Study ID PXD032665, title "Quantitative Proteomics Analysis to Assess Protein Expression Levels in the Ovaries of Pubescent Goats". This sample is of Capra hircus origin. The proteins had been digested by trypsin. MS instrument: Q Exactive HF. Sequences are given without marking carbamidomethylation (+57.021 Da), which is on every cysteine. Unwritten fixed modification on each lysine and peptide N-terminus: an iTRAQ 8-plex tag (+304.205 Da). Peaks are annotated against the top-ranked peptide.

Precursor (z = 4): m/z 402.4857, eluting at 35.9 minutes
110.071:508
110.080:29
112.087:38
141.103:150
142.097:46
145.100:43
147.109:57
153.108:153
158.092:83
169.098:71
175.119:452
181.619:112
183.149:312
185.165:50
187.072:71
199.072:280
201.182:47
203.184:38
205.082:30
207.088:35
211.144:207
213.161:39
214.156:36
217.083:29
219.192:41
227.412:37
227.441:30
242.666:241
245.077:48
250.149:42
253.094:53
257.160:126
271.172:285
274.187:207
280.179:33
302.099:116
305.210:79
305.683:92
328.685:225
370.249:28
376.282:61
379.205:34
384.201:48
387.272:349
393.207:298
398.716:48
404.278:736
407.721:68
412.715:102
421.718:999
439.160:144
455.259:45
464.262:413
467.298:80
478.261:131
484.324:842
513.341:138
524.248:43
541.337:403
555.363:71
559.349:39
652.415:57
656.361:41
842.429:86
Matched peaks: 175.119 = y1 +R; 274.187 = y2 +V; 387.272 = y3 +I; 484.324 = y4 +P; 242.666 = y4^2+; 555.363 = y5 +A; 652.415 = y6 +P; 404.278 = b1 +V; 541.337 = b2 +H; 271.172 = b2^2+; 656.361 = b3 +N(deam); 328.685 = b3^2+; 393.207 = b4^2+ +E; 842.429 = b5 +G; 421.718 = b5^2+; 478.261 = b6^2+ +L; 158.092 = y1-NH3; 257.160 = y2-NH3; 370.249 = y3-NH3; 467.298 = y4-NH3; 384.201 = b4-H2O^2+; 412.715 = b5-H2O^2+; 376.282 = a1; 513.341 = a2; 141.103 = int. PA-CO; 169.098 = int. PA; 183.149 = int. LP-CO; 185.165 = int. IV-CO; 187.072 = int. EG; 211.144 = int. LP; 213.161 = int. IV; 217.083 = int. N(deam)E-CO; 245.077 = int. N(deam)E; 253.094 = int. HN(deam); 302.099 = int. N(deam)EG; 110.071 = imm. H; 112.087 = imm. R-NH3; 305.210 = whole tag
Candidate: VHN(deam)EGLPAPIVR
Probability: 0.99
Modifications: deamidation on N3; Formula: C65[13C]7H119N20[15N]O20; Theoretical neutral mass: 1605.9145 Da; Bonds covered: 11 of 11; Neutral mass: 1605.914 Da; Residues the ladder does not order: none